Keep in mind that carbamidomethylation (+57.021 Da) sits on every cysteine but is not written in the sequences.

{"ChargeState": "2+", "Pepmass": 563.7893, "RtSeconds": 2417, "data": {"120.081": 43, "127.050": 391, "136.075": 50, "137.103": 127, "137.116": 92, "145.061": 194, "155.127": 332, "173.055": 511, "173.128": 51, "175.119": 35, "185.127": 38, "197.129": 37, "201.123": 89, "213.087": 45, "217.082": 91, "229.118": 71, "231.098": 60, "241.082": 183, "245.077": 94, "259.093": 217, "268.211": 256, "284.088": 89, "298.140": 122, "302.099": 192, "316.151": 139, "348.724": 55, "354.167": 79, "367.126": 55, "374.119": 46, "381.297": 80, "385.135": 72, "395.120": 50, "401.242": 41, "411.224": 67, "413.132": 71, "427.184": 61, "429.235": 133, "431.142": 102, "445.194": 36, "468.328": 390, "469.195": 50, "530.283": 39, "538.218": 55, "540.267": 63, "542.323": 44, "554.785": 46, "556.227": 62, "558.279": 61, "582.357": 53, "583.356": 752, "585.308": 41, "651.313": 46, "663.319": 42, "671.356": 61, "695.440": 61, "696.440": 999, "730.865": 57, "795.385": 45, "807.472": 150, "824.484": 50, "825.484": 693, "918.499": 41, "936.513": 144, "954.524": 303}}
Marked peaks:
mz,ion
696.44,y6
583.36,y5
825.48,y7
173.06,b2
468.33,y4
155.13,y1
954.52,y8
268.21,y2
259.09,int(EE)
145.06,a2
302.10,b3
241.08,int(EE-H2O)
807.47,y7-H2O
936.51,y8-H2O
316.15,int(LDS)
429.24,int(LDSL)
298.14,int(LDS-H2O)
431.14,b4
245.08,int(DE)
137.12,y1-H2O
217.08,int(DE-CO)
201.12,int(SL)
284.09,b3-H2O
381.30,y3
229.12,int(LD)
413.13,b4-H2O
231.10,int(EE-CO)
348.72,y6++
173.13,int(SL-CO)
554.79,parent-H2O++
374.12,int(DEE)
445.19,int(ELDS)
Leading candidate: GDEELDSLIK[Label:13C(6)15N(2)] [almost certain, 99%]
Modifications: a heavy SILAC label on K10
Elemental formula: C41[13C]6H79N9[15N]2O20
Calculated mass: 1125.5645 Da
Precursor error: -0.4 ppm
Explained intensity: 77%
Backbone bonds with an ion: 8 of 9
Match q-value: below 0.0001
Order not shown by the fragments: G1-D2

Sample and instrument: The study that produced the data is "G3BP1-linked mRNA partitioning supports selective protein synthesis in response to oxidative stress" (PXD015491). Sample source (organism): Homo sapiens. Experimental condition: strain: PC-3; material: cells; extract: streptavidin pull-down of APEX-biotinylated proteins; silac mix: light empty-vector APEX control and heavy APEX-G3BP1. The peptides come from proteins digested with trypsin. Recorded with HCD fragmentation (instrument: Orbitrap Fusion Lumos).